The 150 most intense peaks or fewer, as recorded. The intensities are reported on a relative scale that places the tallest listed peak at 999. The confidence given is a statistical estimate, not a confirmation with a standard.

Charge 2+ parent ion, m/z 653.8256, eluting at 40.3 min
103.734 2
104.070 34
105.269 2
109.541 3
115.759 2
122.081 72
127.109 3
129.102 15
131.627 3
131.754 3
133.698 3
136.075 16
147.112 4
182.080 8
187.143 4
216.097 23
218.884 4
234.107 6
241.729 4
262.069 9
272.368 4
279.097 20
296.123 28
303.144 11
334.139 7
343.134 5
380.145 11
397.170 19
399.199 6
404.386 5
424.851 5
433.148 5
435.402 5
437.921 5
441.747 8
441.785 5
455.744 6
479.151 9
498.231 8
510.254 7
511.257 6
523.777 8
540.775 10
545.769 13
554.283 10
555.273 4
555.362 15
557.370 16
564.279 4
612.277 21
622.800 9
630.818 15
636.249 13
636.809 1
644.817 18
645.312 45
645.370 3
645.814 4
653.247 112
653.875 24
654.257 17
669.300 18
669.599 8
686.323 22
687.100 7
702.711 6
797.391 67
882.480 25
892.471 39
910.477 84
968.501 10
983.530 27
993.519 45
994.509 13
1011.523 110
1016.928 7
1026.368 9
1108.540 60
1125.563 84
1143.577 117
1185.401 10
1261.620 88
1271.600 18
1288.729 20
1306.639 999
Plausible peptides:
- YRYEGKITNY (confidence 0.99)
Precursor mass error: +1.0 ppm
Intensity explained: 71%
Cleavages seen: 7 of 9
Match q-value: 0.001
Protein: V(D)J recombination-activating protein 1 (RAG1, P15918)
Species: Homo sapiens
Neutral mass: 1305.637 Da
Fragment annotation: precursor+ (1306.639); y9+ (1143.577); b8+ (1011.523); b9+ (1125.563); b7+ (910.477); b6+ (797.391); b9-NH3+ (1108.540); b8-H2O+ (993.519); precursor-NH3++ (645.312); b7-H2O+ (892.471); y2+ (296.123); a8+ (983.530); a7+ (882.480); b4+ (612.277); y2-NH3+ (279.097); y3+ (397.170); b5+ (669.300); precursor-H2O++ (644.817); immonium Y (136.075); b2-NH3+ (303.144); y3-NH3+ (380.145); b9-H2O++ (554.283); y1+ (182.080); y4+ (510.254); b6++ (399.199); b7++ (455.744); precursor-NH3++ 13C (645.814)

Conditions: Derived from Homo sapiens. No digest: the peptides were measured without adding a protease. Recorded on Orbitrap Fusion Lumos.